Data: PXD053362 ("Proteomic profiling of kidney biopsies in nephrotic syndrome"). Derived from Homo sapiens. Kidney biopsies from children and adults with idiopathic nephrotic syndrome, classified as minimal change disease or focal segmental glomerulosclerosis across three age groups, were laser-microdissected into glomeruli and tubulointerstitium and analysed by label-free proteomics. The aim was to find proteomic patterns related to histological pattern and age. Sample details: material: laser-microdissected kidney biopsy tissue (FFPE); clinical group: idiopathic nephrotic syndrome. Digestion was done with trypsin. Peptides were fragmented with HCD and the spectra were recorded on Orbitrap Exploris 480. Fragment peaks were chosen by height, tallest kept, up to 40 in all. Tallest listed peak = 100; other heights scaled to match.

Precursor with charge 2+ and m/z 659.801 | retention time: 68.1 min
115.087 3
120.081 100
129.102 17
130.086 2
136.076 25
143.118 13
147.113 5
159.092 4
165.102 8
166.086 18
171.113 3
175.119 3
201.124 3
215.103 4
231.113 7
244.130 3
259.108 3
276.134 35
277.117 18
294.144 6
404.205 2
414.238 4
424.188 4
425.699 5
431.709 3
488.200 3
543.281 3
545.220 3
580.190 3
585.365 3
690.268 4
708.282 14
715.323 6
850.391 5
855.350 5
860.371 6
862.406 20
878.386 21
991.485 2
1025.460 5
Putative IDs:
1. GIKDEDGYFQF (confidence 0.99)
Calculated mass: 1317.5877 Da
Matched intensity: 69%
Bond coverage: 7 of 10
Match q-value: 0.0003
Residues the ladder does not order: G1-I2, K3-D4, D6-G7
Matched peaks: y1 +F = 166.086, y2 +Q = 294.144, b2 +GI = 171.113, b4 +KD = 414.238, b5 +E = 543.281, b7 +DG = 715.323, b8 +Y = 878.386, b9 +F = 1025.460, y2-H2O = 276.134, y2-NH3 = 277.117, y3-NH3 = 424.188, b8-H2O = 860.371, a2 = 143.118, a8 = 850.391, internal KD = 244.130, internal KDED = 488.200, imm(F) = 120.081, imm(Y) = 136.076